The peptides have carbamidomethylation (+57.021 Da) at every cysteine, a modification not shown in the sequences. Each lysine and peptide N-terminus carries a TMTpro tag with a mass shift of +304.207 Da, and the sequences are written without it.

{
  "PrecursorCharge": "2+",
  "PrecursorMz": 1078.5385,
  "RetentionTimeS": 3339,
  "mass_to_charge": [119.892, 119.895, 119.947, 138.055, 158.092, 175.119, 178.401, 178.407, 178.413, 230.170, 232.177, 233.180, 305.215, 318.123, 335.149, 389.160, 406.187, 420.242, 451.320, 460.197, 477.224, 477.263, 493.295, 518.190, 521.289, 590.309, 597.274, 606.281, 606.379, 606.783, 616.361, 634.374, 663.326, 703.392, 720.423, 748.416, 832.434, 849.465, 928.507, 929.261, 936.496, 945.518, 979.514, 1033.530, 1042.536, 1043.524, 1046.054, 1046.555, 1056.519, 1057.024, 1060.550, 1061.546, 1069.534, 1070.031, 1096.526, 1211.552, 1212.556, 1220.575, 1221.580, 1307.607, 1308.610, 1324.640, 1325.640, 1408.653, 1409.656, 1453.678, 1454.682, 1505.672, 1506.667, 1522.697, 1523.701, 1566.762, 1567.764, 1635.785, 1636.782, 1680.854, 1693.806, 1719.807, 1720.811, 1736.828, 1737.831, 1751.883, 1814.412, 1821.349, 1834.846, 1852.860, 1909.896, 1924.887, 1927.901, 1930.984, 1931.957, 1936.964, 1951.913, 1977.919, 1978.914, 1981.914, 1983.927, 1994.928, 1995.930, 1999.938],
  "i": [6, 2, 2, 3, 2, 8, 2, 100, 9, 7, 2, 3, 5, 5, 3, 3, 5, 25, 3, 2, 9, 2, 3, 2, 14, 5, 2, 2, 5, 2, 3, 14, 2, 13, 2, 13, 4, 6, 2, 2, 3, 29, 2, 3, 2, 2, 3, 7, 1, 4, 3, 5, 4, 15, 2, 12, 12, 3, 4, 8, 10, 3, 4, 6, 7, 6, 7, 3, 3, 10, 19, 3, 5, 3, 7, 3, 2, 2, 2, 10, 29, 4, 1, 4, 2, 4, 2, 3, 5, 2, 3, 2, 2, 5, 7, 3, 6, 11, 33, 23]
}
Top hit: DTINTSCDIELLAACR (prob. 0.99)
Modifications: only the fixed ones; Formula: C82[13C]7H151N23[15N]2O32S2; Calculated mass: 2155.0574 Da; Error: +2.3 ppm; Precursor neutral mass: 2155.062 Da
Peaks accounted for: 175.12 [y1] | 335.15 [y2] | 406.19 [y3] | 477.22 [y4] | 590.31 [y5] | 703.39 [y6] | 832.43 [y7] | 945.52 [y8] | 1060.55 [y9] | 1220.58 [y10] | 1307.61 [y11] | 1408.65 [y12] | 1522.70 [y13] | 1635.79 [y14] | 1736.83 [y15] | 420.24 [b1] | 521.29 [b2] | 634.37 [b3] | 748.42 [b4] | 849.47 [b5] | 936.50 [b6] | 1096.53 [b7] | 1211.55 [b8] | 1324.64 [b9] | 1453.68 [b10] | 1566.76 [b11] | 158.09 [y1-NH3] | 318.12 [y2-NH3] | 389.16 [y3-NH3] | 460.20 [y4-NH3] | 1042.54 [y9-H2O] | 1043.52 [y9-NH3] | 1505.67 [y13-NH3] | 1719.81 [y15-NH3] | 616.36 [b3-H2O] | 493.30 [a2] | 606.38 [a3] | 720.42 [a4] | 1069.53 [parent-H2O++] | 1070.03 [parent-NH3++] | 518.19 [int(CDIE)] | 305.22 [whole tag] | 1212.56 [b8 13C] | 1221.58 [y10 13C] | 1308.61 [y11 13C] | 1325.64 [b9 13C] | 1409.66 [y12 13C] | 1454.68 [b10 13C] | 1506.67 [y13-NH3 13C] | 1567.76 [b11 13C] | 1720.81 [y15-NH3 13C]

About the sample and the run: Derived from Homo sapiens. The sample: strain: HCT116; material: cell lysate; extract: soluble fraction after 48-58 °C heat gradient; multiplexed treatments: water control, O-acetyl-ADP-ribose, ADP-ribose, nicotinamide, NAD, AMP (1 mM each). Proteolysis was carried out with trypsin. How were the spectra acquired? On Orbitrap Fusion Lumos, using HCD.